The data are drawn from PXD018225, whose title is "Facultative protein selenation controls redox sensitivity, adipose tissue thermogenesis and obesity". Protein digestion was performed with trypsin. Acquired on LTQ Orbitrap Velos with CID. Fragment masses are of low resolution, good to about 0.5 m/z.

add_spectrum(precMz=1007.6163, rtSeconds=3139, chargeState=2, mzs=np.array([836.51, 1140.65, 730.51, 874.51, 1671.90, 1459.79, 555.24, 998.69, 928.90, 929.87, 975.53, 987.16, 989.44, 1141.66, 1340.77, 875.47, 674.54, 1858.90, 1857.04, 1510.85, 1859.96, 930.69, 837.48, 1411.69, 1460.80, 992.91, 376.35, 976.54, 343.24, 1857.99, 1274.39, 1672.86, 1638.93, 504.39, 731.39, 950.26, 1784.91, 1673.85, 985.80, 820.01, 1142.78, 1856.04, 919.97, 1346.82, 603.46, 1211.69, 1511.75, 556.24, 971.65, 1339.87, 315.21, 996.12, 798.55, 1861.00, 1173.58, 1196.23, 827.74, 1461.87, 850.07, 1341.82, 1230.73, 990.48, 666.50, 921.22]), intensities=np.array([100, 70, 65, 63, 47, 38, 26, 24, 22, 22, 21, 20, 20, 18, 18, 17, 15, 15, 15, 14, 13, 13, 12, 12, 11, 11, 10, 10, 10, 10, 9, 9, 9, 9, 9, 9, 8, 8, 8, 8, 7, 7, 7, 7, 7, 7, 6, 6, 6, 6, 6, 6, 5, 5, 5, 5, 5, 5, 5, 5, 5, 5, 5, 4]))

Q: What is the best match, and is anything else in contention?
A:
1) [TMT6plex]-LPDLK[TMT6plex]DAEAVQK[TMT6plex]: secure

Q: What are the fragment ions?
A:
mz,ion
315.21,a1
343.24,b1
376.35,y1
504.39,y2
555.24,b3
556.24,b3 isotope
603.46,y3
730.51,y9 2+
820.01,b11 2+
836.51,y11 2+
874.51,y6
875.47,y6 isotope
989.44,y7
990.48,y7 isotope
998.69,parent-H2O 2+
1140.65,b6
1141.66,b6 isotope
1211.69,b7
1340.77,b8
1341.82,b8 isotope
1346.82,y8
1411.69,b9
1459.79,y9
1460.80,y9 isotope
1510.85,b10
1511.75,b10 isotope
1638.93,b11
1671.90,y11
1672.86,y11 isotope

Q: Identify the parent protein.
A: Mitochondrial import receptor subunit TOM20 homolog (Tomm20, Q9DCC8), residues 57 to 68.

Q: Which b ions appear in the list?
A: b1, b3, b6, b7, b8, b9, b10 and b11.

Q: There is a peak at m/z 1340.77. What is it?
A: m/z 1340.77 is b8: the first 8 residues (LPDLKDAE), charge 1+.